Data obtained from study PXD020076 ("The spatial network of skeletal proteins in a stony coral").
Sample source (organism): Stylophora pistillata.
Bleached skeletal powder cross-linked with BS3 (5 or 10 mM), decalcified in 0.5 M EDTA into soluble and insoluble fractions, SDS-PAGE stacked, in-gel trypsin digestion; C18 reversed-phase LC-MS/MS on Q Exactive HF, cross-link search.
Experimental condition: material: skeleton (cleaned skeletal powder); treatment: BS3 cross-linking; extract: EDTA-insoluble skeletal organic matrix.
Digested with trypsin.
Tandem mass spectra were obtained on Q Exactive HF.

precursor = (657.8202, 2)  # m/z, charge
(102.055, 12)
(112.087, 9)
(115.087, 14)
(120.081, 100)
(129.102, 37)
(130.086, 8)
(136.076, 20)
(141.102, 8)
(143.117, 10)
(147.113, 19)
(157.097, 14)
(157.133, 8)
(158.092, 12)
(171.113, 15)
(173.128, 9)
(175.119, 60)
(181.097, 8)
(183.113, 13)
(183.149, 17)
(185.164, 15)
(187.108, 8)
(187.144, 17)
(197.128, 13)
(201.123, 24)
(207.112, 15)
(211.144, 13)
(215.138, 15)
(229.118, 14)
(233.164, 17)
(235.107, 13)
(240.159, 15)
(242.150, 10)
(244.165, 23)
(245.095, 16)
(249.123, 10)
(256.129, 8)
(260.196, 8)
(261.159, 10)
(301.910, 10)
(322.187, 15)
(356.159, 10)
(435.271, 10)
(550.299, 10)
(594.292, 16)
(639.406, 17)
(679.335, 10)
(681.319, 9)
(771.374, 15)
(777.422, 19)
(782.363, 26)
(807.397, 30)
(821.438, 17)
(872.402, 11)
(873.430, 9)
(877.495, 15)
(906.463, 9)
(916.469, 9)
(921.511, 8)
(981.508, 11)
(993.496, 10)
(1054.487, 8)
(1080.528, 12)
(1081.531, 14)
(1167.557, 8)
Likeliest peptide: FSSSVQEN[Deamidated]LFR (0.99)
Molecular formula: C58H87N15O20
Precursor error: +0.5 ppm
Explained intensity: 35%
Backbone bonds with an ion: 10 of 10
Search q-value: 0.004
Organism: Stylophora pistillata
Observed mass: 1313.626 Da
Order taken from the database: none
Fragment annotation: 175.119 is y1, 322.187 is y2, 435.271 is y3, 550.299 is y4, 679.335 is y5, 807.397 is y6, 906.463 is y7, 993.496 is y8, 1080.528 is y9, 1167.557 is y10, 235.107 is b2, 158.092 is y1-NH3, 207.112 is a2, 102.055 is imm E, 112.087 is imm R-NH3, 120.081 is imm F, 1081.531 is y9 isotope